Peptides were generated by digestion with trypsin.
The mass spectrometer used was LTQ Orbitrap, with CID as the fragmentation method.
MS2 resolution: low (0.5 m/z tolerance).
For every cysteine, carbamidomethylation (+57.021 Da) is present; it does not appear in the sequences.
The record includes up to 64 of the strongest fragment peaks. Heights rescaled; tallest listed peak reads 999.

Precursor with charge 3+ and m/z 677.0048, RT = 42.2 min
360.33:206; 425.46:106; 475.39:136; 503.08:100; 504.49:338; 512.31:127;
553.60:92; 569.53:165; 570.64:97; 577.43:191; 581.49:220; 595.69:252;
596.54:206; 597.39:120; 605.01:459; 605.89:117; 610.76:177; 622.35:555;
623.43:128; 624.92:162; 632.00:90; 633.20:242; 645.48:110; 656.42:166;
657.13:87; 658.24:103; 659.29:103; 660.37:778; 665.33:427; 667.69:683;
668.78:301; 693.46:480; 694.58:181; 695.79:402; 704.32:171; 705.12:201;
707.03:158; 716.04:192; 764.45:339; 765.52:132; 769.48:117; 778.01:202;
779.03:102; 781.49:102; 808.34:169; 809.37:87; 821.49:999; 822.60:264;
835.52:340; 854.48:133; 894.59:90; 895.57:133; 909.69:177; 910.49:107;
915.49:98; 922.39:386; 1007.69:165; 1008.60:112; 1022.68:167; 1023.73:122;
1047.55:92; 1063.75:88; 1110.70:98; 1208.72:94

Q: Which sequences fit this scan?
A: KAGPAGLNGGAQWGAAFDGQR
Match probability: 0.99
Alternatives: none in contention

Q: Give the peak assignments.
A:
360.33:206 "y3"; 425.46:106 "b5"; 475.39:136 "y4"; 503.08:100 "unknown"; 504.49:338 "y9^2"; 512.31:127 "unknown";
553.60:92 "unknown"; 569.53:165 "unknown"; 570.64:97 "unknown"; 577.43:191 "b7-H2O"; 581.49:220 "unknown"; 595.69:252 "unknown";
596.54:206 "unknown"; 597.39:120 "unknown"; 605.01:459 "b13^2"; 605.89:117 "unknown"; 610.76:177 "unknown"; 622.35:555 "y5";
623.43:128 "y5 M+1"; 624.92:162 "unknown"; 632.00:90 "unknown"; 633.20:242 "unknown"; 645.48:110 "unknown"; 656.42:166 "unknown";
657.13:87 "unknown"; 658.24:103 "unknown"; 659.29:103 "unknown"; 660.37:778 "unknown"; 665.33:427 "unknown"; 667.69:683 "unknown";
668.78:301 "unknown"; 693.46:480 "y6"; 694.58:181 "y6 M+1"; 695.79:402 "unknown"; 704.32:171 "unknown"; 705.12:201 "unknown";
707.03:158 "unknown"; 716.04:192 "unknown"; 764.45:339 "y7"; 765.52:132 "y7 M+1"; 769.48:117 "unknown"; 778.01:202 "b17^2";
779.03:102 "unknown"; 781.49:102 "unknown"; 808.34:169 "unknown"; 809.37:87 "unknown"; 821.49:999 "y8"; 822.60:264 "y8 M+1";
835.52:340 "b18^2"; 854.48:133 "unknown"; 894.59:90 "b11"; 895.57:133 "unknown"; 909.69:177 "unknown"; 910.49:107 "unknown";
915.49:98 "y19^2"; 922.39:386 "unknown"; 1007.69:165 "y9"; 1008.60:112 "y9 M+1"; 1022.68:167 "b12"; 1023.73:122 "b12 M+1";
1047.55:92 "unknown"; 1063.75:88 "unknown"; 1110.70:98 "unknown"; 1208.72:94 "b13"

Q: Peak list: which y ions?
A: y3, y4, y5, y6, y7, y8, y9 and y19.

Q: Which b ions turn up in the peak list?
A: b5, b11, b12, b13, b17 and b18.